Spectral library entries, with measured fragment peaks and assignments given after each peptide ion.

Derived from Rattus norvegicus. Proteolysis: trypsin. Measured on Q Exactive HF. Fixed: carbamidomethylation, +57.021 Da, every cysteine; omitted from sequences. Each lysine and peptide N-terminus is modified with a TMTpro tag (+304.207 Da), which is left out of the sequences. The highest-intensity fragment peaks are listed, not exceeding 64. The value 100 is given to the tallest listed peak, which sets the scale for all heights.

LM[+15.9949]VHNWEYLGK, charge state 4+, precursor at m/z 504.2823
110.07 → 42.4 H immonium
119.05 → 3.5
120.08 → 3.2
136.08 → 63.2 Y immonium
159.09 → 11.2 W immonium
194.65 → 4.1
226.16 → 8.4 y1++
230.17 → 5.1
301.13 → 3.5 int NW
305.21 → 10.3 whole tag
322.18 → 4.9
376.25 → 11.6
418.30 → 4.6 b1
430.17 → 3.1 int NWE
440.28 → 20.8
451.32 → 18.6 y1
489.34 → 12.8
496.27 → 3.8
507.34 → 4.6
508.34 → 100.0 y2
523.32 → 9.8
539.35 → 3.8
548.37 → 3.0
551.26 → 11.6
565.33 → 7.5 b2
600.40 → 7.0 b3-CH4SO
617.39 → 11.6
621.43 → 9.6 y3
622.39 → 26.9
636.41 → 3.1 a3
654.36 → 3.2
664.34 → 5.3
664.40 → 13.4 b3
688.43 → 3.5
735.38 → 4.9
737.46 → 9.9 b4-CH4SO
757.45 → 6.0
759.45 → 18.0
773.47 → 15.8 a4
801.46 → 24.2 b4
818.49 → 3.1
822.41 → 5.3
851.51 → 18.9 b5-CH4SO
870.48 → 3.7
887.51 → 12.6 a5
893.45 → 3.2
915.50 → 56.4 b5
972.53 → 3.2
1009.59 → 6.2
1037.58 → 8.7 b6-CH4SO
1073.59 → 27.3 a6
1084.55 → 4.1 b6-NH3
1101.58 → 34.4 b6
1138.63 → 3.7
1149.60 → 10.6
1166.63 → 19.5 b7-CH4SO
1185.61 → 4.7
1202.63 → 14.1 a7
1213.60 → 14.4 b7-NH3
1230.63 → 67.5 b7
1329.69 → 6.7 b8-CH4SO
1365.70 → 5.6 a8
1393.69 → 8.3 b8
1411.79 → 3.9
How sure: high, 99%

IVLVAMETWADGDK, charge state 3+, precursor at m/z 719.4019
159.09 → 47.8 W immonium
175.09 → 3.5 int AM-CO
187.09 → 1.8
195.08 → 1.5
203.08 → 3.5 int AM
213.09 → 4.0 int ET-H2O
230.13 → 2.1 int WA-CO
230.17 → 4.2
231.10 → 1.2 int ET
233.18 → 1.7
258.12 → 1.3 int WA
260.14 → 4.8 int TW-CO
261.09 → 6.1 int ME
288.13 → 4.5 int TW
305.21 → 5.2 whole tag
332.13 → 2.9 int AME
344.13 → 5.6 int MET-H2O
356.12 → 1.3
362.14 → 1.9 int MET
364.76 → 1.3
373.15 → 1.2 int WAD
388.29 → 2.8
390.30 → 2.9 a1
400.28 → 1.3
415.16 → 1.7
418.30 → 12.0 b1
450.32 → 1.3
451.32 → 22.3 y1
517.37 → 17.9 b2
549.30 → 2.0
566.35 → 7.6 y2
602.46 → 1.4 a3
604.36 → 2.3
622.37 → 1.9
623.37 → 29.1 y3
629.45 → 3.0
630.45 → 51.4 b3
634.39 → 4.1
662.39 → 8.0
675.42 → 1.3
691.41 → 1.5
701.52 → 2.3 a4
717.45 → 2.2
728.52 → 3.1
729.52 → 71.8 b4
737.39 → 2.5
738.40 → 41.6 y4
791.42 → 4.0 y5-H2O
799.55 → 4.1
800.56 → 100.0 b5
808.43 → 2.3
809.43 → 38.0 y5
903.60 → 1.4 a6
931.60 → 17.4 b6
995.51 → 9.2 y6
1032.65 → 1.3 a7
1060.64 → 12.8 b7
1096.56 → 3.8 y7
1117.66 → 1.8
1143.68 → 18.3 b8-H2O
1161.69 → 13.5 b8
1301.76 → 1.8
1303.74 → 1.4
1329.76 → 13.1 b9-H2O
How sure: high, 99%

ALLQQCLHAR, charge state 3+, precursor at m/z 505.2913
110.07 → 89.6 H immonium
120.08 → 17.4
175.12 → 16.1 y1
209.10 → 5.3 int HA
220.65 → 7.0
230.17 → 10.4
233.18 → 5.2
246.16 → 9.1 y2
251.15 → 5.8 int LH
305.21 → 17.9 whole tag
323.23 → 29.4
348.26 → 7.2 a1
362.24 → 13.1
366.19 → 6.3 y3-NH3
376.25 → 60.1 b1
383.21 → 19.0 y3
388.29 → 7.0
433.27 → 6.4
440.28 → 9.8
450.78 → 14.2
451.32 → 32.5
461.34 → 8.3 a2
463.28 → 8.4
489.34 → 100.0 b2
496.30 → 16.5 y4
538.35 → 36.5
548.37 → 7.5
566.35 → 6.2
574.43 → 5.2 a3
602.42 → 44.5 b3
610.35 → 7.8
651.44 → 6.9
656.33 → 7.9 y5
657.33 → 27.5
662.40 → 12.4
669.36 → 9.3
681.39 → 11.5
706.38 → 5.5
730.48 → 4.5 b4
731.48 → 8.0
768.37 → 7.9
784.39 → 6.2 y6
785.39 → 13.1
786.39 → 19.0
855.43 → 4.3
857.44 → 4.2
860.45 → 4.2
879.40 → 4.1
880.39 → 6.8
896.43 → 10.6
897.42 → 12.7
913.45 → 5.6
914.45 → 12.6
948.58 → 11.3
1015.57 → 62.3
1027.53 → 6.6
1086.61 → 24.7
1214.67 → 9.4
1252.69 → 4.9
1271.69 → 10.2
1351.76 → 4.2
1353.72 → 7.9
1372.73 → 4.2
1451.81 → 4.5
How sure: high, 99%

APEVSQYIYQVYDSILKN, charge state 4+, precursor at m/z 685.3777
136.08 → 66.1 Y immonium
173.13 → 3.4
181.10 → 5.3
200.14 → 3.9 int QV-CO
216.10 → 14.5 int SQ
228.13 → 3.5 int QV
230.17 → 3.9
249.16 → 7.7 int YI-CO
263.14 → 2.6 int VY
277.15 → 7.7 int YI
279.10 → 6.4 int YD
292.13 → 25.1 int QY
305.21 → 21.5 whole tag
348.12 → 6.2 int YDS-H2O
348.26 → 2.6 a1
366.13 → 3.8 int YDS
376.25 → 37.5 b1
379.16 → 4.0 int SQY
388.29 → 25.1
391.20 → 10.4 int YQV
405.21 → 11.5 int QYI
451.32 → 3.6
461.30 → 18.1
504.28 → 2.5 int IYQV
546.39 → 18.3 int LK
548.34 → 8.8 y2-NH3
565.36 → 62.5 y2
568.28 → 3.5 int QYIY
574.35 → 6.0 a3
574.39 → 4.1
601.34 → 3.6
602.35 → 100.0 b3
659.48 → 3.2 int ILK
661.42 → 5.7 y3-NH3
667.34 → 3.8
673.42 → 6.7 a4
678.45 → 47.7 y3
701.42 → 72.0 b4
746.51 → 4.8 int SILK
770.44 → 34.1 b5-H2O
788.45 → 30.5 b5
791.53 → 4.6 y4
805.47 → 3.2
861.54 → 8.1 y5-NH3
878.56 → 5.8 y5
888.51 → 3.3 a6
898.49 → 22.2 b6-H2O
916.51 → 57.3 b6
993.59 → 6.8 y6
1024.60 → 8.3
1051.57 → 4.7 a7
1061.56 → 4.9 b7-H2O
1079.57 → 72.1 b7
1123.67 → 3.4
1138.63 → 3.1
1156.65 → 9.1 y7
1174.64 → 3.6 b8-H2O
1192.65 → 35.1 b8
1255.72 → 3.4 y8
1355.72 → 10.6 b9
1369.68 → 8.7
1369.82 → 2.8
1483.78 → 2.9 b10
1582.84 → 10.5 b11
How sure: high, 99%

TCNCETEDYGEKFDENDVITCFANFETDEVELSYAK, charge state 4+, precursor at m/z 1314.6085
120.08 → 7.0 F immonium
136.08 → 3.7 Y immonium
138.05 → 7.9
204.09 → 9.1
230.17 → 6.2
245.08 → 4.5 int ED
274.09 → 3.7
305.21 → 6.4 whole tag
346.12 → 5.4 int TED
406.26 → 5.8 b1
451.32 → 50.3 y1
521.35 → 4.7
522.36 → 79.6 y2
558.20 → 3.7
680.34 → 5.9 b3
685.42 → 57.2 y3
741.30 → 4.4
771.45 → 3.9
772.45 → 73.2 y4
840.37 → 4.5 b4
853.32 → 3.7
885.54 → 30.8 y5
969.41 → 12.1 b5
996.57 → 7.0 y6-H2O
1014.58 → 40.2 y6
1070.46 → 6.6 b6
1113.65 → 12.1 y7
1199.50 → 9.8 b7
1242.69 → 5.4 y8
1357.72 → 4.0 y9
1458.76 → 9.1 y10
1477.59 → 9.0 b9
1587.81 → 5.7 y11
1663.65 → 6.0 b11
1800.97 → 10.0
2067.96 → 4.9 a12
2095.96 → 36.9 b12
2215.03 → 4.7
2242.02 → 25.5
2357.05 → 38.1
2486.09 → 20.3
2601.14 → 15.4 b16
2698.15 → 19.2 b17-H2O
2715.16 → 99.8
2786.23 → 10.0
2797.21 → 15.1 b18-H2O
2814.23 → 100.0
2899.32 → 4.1
2910.29 → 13.9 b19-H2O
2927.31 → 94.9
2984.35 → 5.7
3010.35 → 21.8
3028.36 → 18.4
3079.36 → 4.8
3097.38 → 5.5
3160.40 → 5.5
3171.38 → 6.8 b21-H2O
3188.39 → 10.9
3335.46 → 11.9
3406.50 → 15.1
3503.53 → 4.0 b24-H2O
3520.55 → 9.8
3667.61 → 14.8
3876.74 → 8.0
How sure: high, 99%